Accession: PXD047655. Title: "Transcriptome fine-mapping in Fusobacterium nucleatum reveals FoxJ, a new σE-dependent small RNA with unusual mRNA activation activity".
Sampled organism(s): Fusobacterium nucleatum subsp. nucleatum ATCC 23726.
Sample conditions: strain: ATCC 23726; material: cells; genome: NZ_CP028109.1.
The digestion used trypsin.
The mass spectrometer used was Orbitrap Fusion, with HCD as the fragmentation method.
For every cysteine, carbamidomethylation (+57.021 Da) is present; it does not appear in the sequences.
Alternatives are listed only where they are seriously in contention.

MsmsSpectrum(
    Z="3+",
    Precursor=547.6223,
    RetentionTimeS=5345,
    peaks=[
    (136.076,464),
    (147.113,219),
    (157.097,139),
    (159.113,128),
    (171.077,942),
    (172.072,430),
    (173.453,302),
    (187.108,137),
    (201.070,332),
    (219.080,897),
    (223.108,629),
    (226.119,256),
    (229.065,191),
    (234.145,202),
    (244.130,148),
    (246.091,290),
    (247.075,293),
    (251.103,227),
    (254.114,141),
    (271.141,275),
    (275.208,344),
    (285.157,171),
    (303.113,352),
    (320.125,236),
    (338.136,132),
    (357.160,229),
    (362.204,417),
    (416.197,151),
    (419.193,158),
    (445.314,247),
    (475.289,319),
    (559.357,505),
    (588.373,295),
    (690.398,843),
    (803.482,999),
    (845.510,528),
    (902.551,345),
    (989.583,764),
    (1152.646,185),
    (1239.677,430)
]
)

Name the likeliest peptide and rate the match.
MNGVSYSVLMNGLKK (prob. 99%)

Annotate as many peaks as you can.
803.482 → y7
690.398 → y6
989.583 → y9
223.108 → int(SY-CO)
559.357 → y5
136.076 → immonium Y
1239.677 → y11
172.072 → int(NG)
303.113 → b3
902.551 → y8
275.208 → y2
246.091 → b2
271.141 → int(NGV)
226.119 → int(GVS-H2O)
445.314 → y4
320.125 → int(SYS-H2O)
251.103 → int(SY)
147.113 → y1
229.065 → b2-NH3
1152.646 → y10
285.157 → int(NGL)
416.197 → int(LMNG)
244.130 → int(GVS)
157.097 → int(GV)
187.108 → int(VS)
338.136 → int(SYS)
159.113 → int(VS-CO)
Probable second peptide in the scan: DMGSILLGASK/2 at m/z 546.29, with y2 234.145, b2 247.075, y4 362.204, y5 475.289, y6 588.373, y9 845.510